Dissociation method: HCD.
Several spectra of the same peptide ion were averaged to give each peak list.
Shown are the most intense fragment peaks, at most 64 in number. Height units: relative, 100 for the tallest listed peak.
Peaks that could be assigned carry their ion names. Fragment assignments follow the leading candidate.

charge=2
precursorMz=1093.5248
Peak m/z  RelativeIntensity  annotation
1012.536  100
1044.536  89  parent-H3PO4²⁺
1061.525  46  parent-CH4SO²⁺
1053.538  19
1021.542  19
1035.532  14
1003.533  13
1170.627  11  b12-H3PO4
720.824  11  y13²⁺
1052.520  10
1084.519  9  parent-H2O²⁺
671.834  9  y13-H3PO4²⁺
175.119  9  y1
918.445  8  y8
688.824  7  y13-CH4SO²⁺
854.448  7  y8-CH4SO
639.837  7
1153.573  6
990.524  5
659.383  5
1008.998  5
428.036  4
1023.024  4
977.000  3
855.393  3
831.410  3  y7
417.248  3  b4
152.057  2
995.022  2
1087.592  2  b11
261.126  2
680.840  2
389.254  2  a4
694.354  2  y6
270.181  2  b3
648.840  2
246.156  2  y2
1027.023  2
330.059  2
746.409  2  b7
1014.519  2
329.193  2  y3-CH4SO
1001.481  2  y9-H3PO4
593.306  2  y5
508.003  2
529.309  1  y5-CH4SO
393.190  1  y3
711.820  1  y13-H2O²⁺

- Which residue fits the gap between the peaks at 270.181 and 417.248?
  The residue matching the gap of 147.067 is phenylalanine (F), residue mass 147.068.

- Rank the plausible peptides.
  #1 VLGFITDAGGRT(ph)SHTSIM(ox)AR [0.85]
#2 VLGFITDAGGRTS(ph)HTSIM(ox)AR [0.10]